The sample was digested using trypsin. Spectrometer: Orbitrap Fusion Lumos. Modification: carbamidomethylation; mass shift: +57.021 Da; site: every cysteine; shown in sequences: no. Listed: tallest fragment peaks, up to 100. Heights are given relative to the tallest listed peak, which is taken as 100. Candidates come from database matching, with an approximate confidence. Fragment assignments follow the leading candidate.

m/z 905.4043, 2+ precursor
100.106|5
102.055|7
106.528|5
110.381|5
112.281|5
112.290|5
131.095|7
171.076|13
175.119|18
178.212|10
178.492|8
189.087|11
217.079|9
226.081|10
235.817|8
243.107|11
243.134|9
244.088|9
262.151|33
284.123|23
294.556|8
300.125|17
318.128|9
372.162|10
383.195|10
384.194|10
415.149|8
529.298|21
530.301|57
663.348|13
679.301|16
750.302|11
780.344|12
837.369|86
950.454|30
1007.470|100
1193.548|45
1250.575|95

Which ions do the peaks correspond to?
175.12 y1
262.15 y2
679.30 y6
780.34 y7
837.37 y8
950.45 y9
1007.47 y10
1193.55 y11
1250.58 y12
189.09 b2
318.13 b3
171.08 b2-H2O
415.15 b4-NH3
243.11 internal-NQ
102.06 Imm-E

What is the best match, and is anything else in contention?
TSENQGWGLGTNSSESR
How sure: 99%